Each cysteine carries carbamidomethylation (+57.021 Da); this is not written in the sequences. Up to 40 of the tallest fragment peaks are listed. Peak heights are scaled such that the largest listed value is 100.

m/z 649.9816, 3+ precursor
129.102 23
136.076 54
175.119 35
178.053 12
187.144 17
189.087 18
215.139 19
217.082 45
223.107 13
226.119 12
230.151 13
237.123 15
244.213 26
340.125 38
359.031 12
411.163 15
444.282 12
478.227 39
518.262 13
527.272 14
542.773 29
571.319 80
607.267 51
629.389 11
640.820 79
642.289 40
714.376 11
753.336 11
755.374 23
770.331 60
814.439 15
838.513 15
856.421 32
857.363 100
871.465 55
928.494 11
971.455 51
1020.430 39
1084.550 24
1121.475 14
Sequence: ITKTPQASTYSYETSDR
Match confidence: secure
Modifications: none | Error: +0.4 ppm | Matched intensity: 37% | Bond coverage: 9 of 16 | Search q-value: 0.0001 | Organism: Mus musculus | Neutral mass: 1946.923 Da | Order not fixed by the main ion series: I1-T2, K3-T4, P5-S8, T14-D16
Peak annotations: y1 (175.119); y4 (478.227); y5 (607.267); y6 (770.331); y7 (857.363); y8 (1020.430); y9 (1121.475); b2 (215.139); b4 (444.282); a2 (187.144); imm Y (136.076)

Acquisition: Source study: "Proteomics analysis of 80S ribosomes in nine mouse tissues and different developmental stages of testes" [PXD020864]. The sample derives from Mus musculus. Sample conditions: material: brain; time: adult; extract: 80S ribosome (monosome) proteins. Proteolytic enzyme: trypsin. Acquired on Orbitrap Fusion Lumos with HCD.